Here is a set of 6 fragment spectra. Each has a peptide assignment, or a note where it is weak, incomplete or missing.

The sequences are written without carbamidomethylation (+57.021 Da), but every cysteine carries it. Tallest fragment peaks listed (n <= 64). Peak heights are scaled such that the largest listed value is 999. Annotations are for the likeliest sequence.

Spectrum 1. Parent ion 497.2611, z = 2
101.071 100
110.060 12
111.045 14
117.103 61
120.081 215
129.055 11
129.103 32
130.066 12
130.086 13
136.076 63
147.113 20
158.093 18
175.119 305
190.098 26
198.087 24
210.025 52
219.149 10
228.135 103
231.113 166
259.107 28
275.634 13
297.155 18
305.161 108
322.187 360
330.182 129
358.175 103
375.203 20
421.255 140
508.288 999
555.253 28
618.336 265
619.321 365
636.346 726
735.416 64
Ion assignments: 175.12 is y1 +R | 322.19 is y2 +F | 421.26 is y3 +V | 508.29 is y4 +S | 636.35 is y5 +Q | 735.42 is y6 +V | 259.11 is b2 +[Gln->pyro-Glu]-QF | 358.18 is b3 +V | 158.09 is y1-NH3 | 305.16 is y2-NH3 | 618.34 is y5-H2O | 619.32 is y5-NH3 | 555.25 is b5-H2O | 231.11 is a2 | 330.18 is a3 | 228.14 is int. VQ | 375.20 is int. FVQ | 101.07 is imm(Q) | 120.08 is imm(F)
First choice: [Gln->pyro-Glu]-QFVQSVFR (high)
Calculated mass: 992.5080 Da
Stretches of unproven order: Q1-F2

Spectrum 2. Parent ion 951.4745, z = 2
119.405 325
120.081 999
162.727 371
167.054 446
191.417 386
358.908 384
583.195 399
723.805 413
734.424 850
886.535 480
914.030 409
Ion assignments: 734.42 is y6 | 120.08 is imm(F)
First choice: GLFPDENTFFPVVYTR (low)

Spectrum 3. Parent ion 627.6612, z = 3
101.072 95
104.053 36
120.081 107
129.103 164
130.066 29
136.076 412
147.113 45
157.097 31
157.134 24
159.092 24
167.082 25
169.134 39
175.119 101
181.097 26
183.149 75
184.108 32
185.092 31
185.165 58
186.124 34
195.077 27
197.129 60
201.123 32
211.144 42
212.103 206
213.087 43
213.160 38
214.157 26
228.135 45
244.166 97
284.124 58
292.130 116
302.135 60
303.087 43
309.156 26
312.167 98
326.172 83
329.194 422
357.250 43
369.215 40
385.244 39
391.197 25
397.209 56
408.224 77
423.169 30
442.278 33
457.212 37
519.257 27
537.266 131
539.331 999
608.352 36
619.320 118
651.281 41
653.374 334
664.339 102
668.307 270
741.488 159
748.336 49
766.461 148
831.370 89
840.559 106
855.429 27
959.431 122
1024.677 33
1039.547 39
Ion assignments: 175.12 is y1 +R | 329.19 is y3 +PG | 442.28 is y4 +I | 539.33 is y5 +P | 653.37 is y6 +N | 766.46 is y7 +L | 157.10 is b2 +GV | 312.17 is y3-NH3 | 129.10 is a2 | 169.13 is int. VP-CO | 183.15 is int. PI-CO | 184.11 is int. PN-CO | 197.13 is int. VP | 211.14 is int. PI | 212.10 is int. PN | 228.14 is int. LN | 292.13 is int. YQ | 309.16 is int. PNP | 326.17 is int. PVE | 408.22 is int. VPNP | 423.17 is int. MYQ | 457.21 is int. PVEM | 519.26 is int. YQLN | 537.27 is int. PNPVE | 668.31 is int. PNPVEM | 748.34 is int. PVEMYQ | 101.07 is imm(Q) | 104.05 is imm(M) | 136.08 is imm(Y)
First choice: GVPNPVEMYQLNPIPGR (fairly high)
Calculated mass: 1879.9615 Da
Stretches of unproven order: G1-V2, P3-Q10, P15-G16

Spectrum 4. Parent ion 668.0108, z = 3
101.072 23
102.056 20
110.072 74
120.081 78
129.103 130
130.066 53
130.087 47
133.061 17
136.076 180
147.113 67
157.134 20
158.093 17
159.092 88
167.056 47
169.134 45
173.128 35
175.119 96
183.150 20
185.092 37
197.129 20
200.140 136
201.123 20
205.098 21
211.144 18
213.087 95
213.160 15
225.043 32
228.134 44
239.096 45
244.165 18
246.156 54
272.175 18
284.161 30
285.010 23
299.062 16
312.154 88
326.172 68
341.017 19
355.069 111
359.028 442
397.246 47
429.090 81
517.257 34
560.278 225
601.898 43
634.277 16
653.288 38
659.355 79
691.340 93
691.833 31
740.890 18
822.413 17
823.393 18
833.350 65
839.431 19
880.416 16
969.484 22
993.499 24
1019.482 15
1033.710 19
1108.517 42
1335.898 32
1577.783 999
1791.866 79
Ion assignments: 175.12 is y1 +R | 691.34 is y13^2 | 1577.78 is y15 +PV | 1791.87 is y17 +DV | 211.14 is b2 +LP | 326.17 is b3 +D | 158.09 is y1-NH3 | 183.15 is a2 | 312.15 is int. PDV
First choice: LPDVPVPCRPPPSSSSPGR (fairly high)
Calculated mass: 2001.0102 Da
Stretches of unproven order: L1-P2, P5-V6, P7-G18

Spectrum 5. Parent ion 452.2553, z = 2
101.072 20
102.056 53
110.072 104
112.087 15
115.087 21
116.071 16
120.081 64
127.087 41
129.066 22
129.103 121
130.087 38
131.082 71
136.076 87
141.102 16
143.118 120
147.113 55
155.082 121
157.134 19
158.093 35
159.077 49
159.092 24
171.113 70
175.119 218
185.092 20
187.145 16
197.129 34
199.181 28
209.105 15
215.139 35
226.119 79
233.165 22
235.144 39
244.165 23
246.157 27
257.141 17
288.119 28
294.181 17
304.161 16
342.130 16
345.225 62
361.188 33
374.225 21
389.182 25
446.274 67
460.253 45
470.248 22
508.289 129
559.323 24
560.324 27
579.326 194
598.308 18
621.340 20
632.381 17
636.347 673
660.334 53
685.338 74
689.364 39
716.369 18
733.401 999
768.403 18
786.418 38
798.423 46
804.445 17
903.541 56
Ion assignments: 175.12 is y1 +R | 246.16 is y2 +A | 345.23 is y3 +V | 508.29 is y4 +Y | 579.33 is y5 +A | 636.35 is y6 +G | 733.40 is y7 +P | 804.45 is y8 +A | 171.11 is b2 +VA | 158.09 is y1-NH3 | 716.37 is y7-NH3 | 143.12 is a2 | 101.07 is int. GA-CO | 127.09 is int. PG-CO | 129.07 is int. GA | 155.08 is int. PG | 226.12 is int. APG | 389.18 is int. PGAY | 112.09 is imm(R-NH3) | 136.08 is imm(Y)
First choice: VAPGAYVAR (high)
Calculated mass: 902.4974 Da
Stretches of unproven order: none

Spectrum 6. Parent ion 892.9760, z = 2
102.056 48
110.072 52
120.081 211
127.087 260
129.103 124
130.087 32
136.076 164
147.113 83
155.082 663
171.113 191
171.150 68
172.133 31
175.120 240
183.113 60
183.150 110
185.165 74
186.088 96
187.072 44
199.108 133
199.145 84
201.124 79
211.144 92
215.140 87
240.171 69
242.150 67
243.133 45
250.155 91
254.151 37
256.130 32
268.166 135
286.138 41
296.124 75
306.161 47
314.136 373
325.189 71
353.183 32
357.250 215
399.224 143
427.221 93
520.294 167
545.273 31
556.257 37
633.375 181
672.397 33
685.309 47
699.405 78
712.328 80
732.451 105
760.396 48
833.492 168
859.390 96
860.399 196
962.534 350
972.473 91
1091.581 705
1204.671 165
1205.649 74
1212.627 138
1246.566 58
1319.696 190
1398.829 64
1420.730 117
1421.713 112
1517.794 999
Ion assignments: 175.12 is y1 +R | 306.16 is y2 +M | 520.29 is y4 +TI | 633.38 is y5 +I | 732.45 is y6 +V | 833.49 is y7 +T | 962.53 is y8 +E | 1091.58 is y9 +E | 1204.67 is y10 +I | 1319.70 is y11 +D | 1420.73 is y12 +T | 1517.79 is y13 +P | 155.08 is b2 +GP | 268.17 is b3 +L | 250.16 is b3-H2O | 127.09 is a2 | 240.17 is a3 | 171.11 is int. PT-CO | 183.11 is int. TV-H2O | 183.15 is int. PL-CO | 199.11 is int. PT | 201.12 is int. TV | 211.14 is int. PL | 215.14 is int. IT | 243.13 is int. IE | 296.12 is int. PTD-H2O | 314.14 is int. PTD | 427.22 is int. LPTD | 685.31 is int. PTDIEE | 102.06 is imm(E)
First choice: GPLPTDIEETVITIMR (high)
Calculated mass: 1783.9390 Da
Stretches of unproven order: G1-P2, T13-I14

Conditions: Taxonomy: Trypanosoma brucei. The sample was digested using trypsin. MS/MS acquired on Q Exactive. The peak lists were processed by MaxQuant, which moves fragments of known charge to their 1+ m/z.